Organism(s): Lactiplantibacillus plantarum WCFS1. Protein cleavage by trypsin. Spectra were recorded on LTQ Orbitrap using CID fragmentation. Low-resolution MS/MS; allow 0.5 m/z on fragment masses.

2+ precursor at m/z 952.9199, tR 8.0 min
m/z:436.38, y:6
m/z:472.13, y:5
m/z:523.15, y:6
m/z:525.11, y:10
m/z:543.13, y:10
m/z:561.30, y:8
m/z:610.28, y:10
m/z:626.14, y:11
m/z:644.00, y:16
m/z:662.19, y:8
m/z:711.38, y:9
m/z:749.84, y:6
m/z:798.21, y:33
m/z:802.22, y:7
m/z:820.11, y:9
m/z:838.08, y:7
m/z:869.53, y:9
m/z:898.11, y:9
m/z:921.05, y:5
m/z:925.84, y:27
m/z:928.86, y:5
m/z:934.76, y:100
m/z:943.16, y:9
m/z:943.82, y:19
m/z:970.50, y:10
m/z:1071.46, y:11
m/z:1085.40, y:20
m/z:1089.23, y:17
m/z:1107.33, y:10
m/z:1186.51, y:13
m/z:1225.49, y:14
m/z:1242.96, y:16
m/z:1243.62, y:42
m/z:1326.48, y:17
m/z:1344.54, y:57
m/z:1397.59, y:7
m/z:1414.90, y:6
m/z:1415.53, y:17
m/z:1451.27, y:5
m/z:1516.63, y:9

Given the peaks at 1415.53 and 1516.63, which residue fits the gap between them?
A residue mass of 101.05, that of threonine (T), matches the observed gap of 101.10.

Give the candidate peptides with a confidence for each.
DDGTTATGTDTASTSSSTTK
Probability correct: 99%
Next best: none

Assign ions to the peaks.
y4 (436.38) | b5-H2O (472.13) | y5 (523.15) | b6-H2O (543.13) | b6 (561.30) | y6 (610.28) | b7 (662.19) | y7 (711.38) | y16-H2O^2+ (749.84) | y8 (798.21) | b9-H2O (802.22) | b9 (820.11) | y18^2+ (838.08) | y9 (869.53) | parent-H2O^2+ (943.82) | y10 (970.50) | y11 (1085.40) | b12-H2O (1089.23) | b12 (1107.33) | y12 (1186.51) | y13-H2O (1225.49) | y13 (1243.62) | y14-H2O (1326.48) | y14 (1344.54) | y15-H2O (1397.59) | y15 (1415.53) | y16 (1516.63)

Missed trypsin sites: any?
No site was missed.

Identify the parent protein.
Cell surface protein, LPXTG-motif cell wall anchor (lp_2925, F9US12), residues 37 to 56.

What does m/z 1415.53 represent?
Assignment for m/z 1415.53: y15, i.e. the last 15 residues (ATGTDTASTSSSTTK), charge 1+.

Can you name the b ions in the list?
b6, b7, b9 and b12.